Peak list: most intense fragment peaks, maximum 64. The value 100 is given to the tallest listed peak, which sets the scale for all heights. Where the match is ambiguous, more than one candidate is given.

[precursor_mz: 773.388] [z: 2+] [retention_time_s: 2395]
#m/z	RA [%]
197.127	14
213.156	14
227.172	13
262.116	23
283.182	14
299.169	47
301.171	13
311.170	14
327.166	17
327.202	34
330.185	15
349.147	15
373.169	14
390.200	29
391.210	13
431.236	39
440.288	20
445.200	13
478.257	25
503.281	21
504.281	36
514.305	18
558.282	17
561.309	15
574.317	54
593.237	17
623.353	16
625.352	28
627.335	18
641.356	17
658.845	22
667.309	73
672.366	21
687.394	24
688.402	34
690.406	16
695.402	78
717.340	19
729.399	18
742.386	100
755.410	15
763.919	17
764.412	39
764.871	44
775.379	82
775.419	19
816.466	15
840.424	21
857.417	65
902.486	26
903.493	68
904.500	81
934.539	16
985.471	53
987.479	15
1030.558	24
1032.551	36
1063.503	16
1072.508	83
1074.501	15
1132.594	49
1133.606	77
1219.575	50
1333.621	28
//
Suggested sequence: IVNFSQDPDVHFK
Posterior probability: 99%
Mods: none | Chemical formula: C71H104N18O21 | Calculated monoisotopic mass: 1544.7623 Da | Backbone bonds with an ion: 7 of 12 | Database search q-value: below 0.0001 | Source protein: Clathrin heavy chain 1 (CLTC, Q00610) | Position in protein: 718-730 | Observed mass: 1544.761 Da | Specificity: one end was not made by the enzyme | Order taken from the database: I1-V2, P8-V10, H11-K13
Labelled peaks:
  213.156 b2+
  327.202 b3+
  349.147 int(NFS)
  431.236 y3+
  561.309 b5+
  627.335 y5-H2O+
  667.309 y11++
  742.386 y6+
  764.871 precursor-NH3++
  857.417 y7+
  985.471 y8+
  1072.508 y9+
  1219.575 y10+
  1333.621 y11+

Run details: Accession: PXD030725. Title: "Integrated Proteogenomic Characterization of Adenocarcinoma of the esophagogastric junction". Organism(s): Homo sapiens. The sample: material: esophagogastric junction tissue. The proteins underwent trypsin digestion. Mass spectrometer used: autoflex.